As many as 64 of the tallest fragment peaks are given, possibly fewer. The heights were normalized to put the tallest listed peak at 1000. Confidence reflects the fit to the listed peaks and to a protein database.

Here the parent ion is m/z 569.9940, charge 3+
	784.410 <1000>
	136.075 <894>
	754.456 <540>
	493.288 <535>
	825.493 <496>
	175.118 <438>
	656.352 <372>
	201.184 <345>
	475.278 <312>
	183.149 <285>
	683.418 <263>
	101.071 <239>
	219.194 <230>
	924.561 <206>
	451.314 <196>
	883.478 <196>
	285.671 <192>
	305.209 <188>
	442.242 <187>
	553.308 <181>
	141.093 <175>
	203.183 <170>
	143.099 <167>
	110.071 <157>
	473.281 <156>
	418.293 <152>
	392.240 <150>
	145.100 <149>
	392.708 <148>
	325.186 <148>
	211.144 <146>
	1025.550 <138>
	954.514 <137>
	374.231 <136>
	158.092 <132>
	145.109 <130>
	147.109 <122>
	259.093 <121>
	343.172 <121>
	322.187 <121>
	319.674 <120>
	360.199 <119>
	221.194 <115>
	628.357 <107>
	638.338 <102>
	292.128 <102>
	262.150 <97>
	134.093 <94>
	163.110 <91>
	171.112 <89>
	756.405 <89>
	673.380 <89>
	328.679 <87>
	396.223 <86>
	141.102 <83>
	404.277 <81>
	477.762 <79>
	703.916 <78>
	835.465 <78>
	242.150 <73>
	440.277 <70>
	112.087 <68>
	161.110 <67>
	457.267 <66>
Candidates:
1. (itraq8)-STYQVAALPLNAR (confident)
PTMs: an iTRAQ 8-plex tag on the N-terminus | Elemental formula: C69[13C]7H126N21[15N]O22 | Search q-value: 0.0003 | Precursor neutral mass: 1706.960 Da | Order not fixed by the main ion series: N11-A12
Annotation: 101.07 immonium Q, 112.09 immonium R-NH3, 136.08 immonium Y, 158.09 y1-NH3+, 171.11 int. VA, 175.12 y1+, 183.15 int. LP-CO, 211.14 int. LP, 242.15 int. VAA, 285.67 y5++, 292.13 int. YQ, 305.21 cleaved tag, 325.19 int. PLN, 343.17 y3-NH3+, 360.20 y3+, 392.24 b1+, 396.22 int. PLNA, 473.28 y4+, 475.28 b2-H2O+, 493.29 b2+, 553.31 y5-NH3+, 628.36 a3+, 638.34 b3-H2O+, 656.35 b3+, 683.42 y6+, 754.46 y7+, 784.41 b4+, 825.49 y8+, 883.48 b5+, 924.56 y9+, 954.51 b6+, 1025.55 b7+

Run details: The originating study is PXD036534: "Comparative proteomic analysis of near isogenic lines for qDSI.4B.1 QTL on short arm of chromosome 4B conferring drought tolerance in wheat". Sample source (organism): Triticum aestivum. Flag leaf protein extracted in SDS buffer, chloroform/methanol precipitated, trypsin digested, reduced/alkylated (TCEP/MMTS), iTRAQ 8-plex labelled and pooled; high-pH C18 fractionation into 12 fractions; nanoLC C18 on Q Exactive HF, data-dependent MS/MS. Proteins were subjected to digestion with trypsin. Mass spectrometer used: Q Exactive HF.